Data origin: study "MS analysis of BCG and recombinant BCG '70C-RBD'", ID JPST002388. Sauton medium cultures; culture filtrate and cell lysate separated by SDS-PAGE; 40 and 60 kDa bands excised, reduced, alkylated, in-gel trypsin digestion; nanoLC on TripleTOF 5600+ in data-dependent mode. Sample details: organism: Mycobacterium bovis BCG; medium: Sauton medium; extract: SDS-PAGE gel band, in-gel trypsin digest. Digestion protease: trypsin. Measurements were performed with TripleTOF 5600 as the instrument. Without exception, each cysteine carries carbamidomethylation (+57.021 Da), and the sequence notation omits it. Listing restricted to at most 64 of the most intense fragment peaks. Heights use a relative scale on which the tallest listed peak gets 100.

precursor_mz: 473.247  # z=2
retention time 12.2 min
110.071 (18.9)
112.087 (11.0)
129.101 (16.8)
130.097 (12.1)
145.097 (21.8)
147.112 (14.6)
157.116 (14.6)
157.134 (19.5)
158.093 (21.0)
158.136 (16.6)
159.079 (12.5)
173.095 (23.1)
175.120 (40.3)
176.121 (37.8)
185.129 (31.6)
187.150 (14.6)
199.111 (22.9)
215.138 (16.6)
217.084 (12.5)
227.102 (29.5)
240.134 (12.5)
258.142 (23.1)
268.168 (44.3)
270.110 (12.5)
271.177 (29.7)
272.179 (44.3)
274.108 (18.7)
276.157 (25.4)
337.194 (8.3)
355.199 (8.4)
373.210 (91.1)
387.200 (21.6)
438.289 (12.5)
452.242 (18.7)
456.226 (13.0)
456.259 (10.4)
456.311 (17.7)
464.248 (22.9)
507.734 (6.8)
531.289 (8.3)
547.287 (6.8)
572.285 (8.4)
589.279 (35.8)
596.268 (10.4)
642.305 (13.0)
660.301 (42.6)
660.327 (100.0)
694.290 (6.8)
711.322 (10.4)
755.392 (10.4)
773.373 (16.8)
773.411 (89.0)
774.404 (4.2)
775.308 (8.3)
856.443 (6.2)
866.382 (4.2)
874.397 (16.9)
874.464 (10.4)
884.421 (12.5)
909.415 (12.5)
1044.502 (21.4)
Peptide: ATLADTPEK
Estimated confidence: 0.99
Next best: none
Mods: none
Matched intensity: 56%
Cleavages seen: 7 of 8
Measured neutral mass: 944.479 Da
Residues whose order the peaks leave open: D5-T6
Peak assignments:
y1-H2O+	129.101
a2+	145.097
y1+	147.112
int. LA-CO	157.134
b2+	173.095
int. LA	185.129
int. TP	199.111
int. TL	215.138
int. DT	217.084
int. PE	227.102
y2-H2O+	258.142
b3-H2O+	268.168
y2+	276.157
y3-H2O+	355.199
y3+	373.210
y7++	387.200
y4-H2O+	456.259
prec-H2O++	464.248
y5+	589.279
y6-H2O+	642.305
y6+	660.327
y7-H2O+	755.392
y7+	773.411
y7+ 13C	774.404
y8-H2O+	856.443
y8+	874.464
Probably mixed in: TGDVAVVDGSGM[Oxidation]HR, 3+, precursor 472.89. Ions: b2+ 159.079, y1+ 175.120, b3+ 274.108, y6+ 660.301, y7+ 775.308, y8+ 874.397, y10+ 1044.502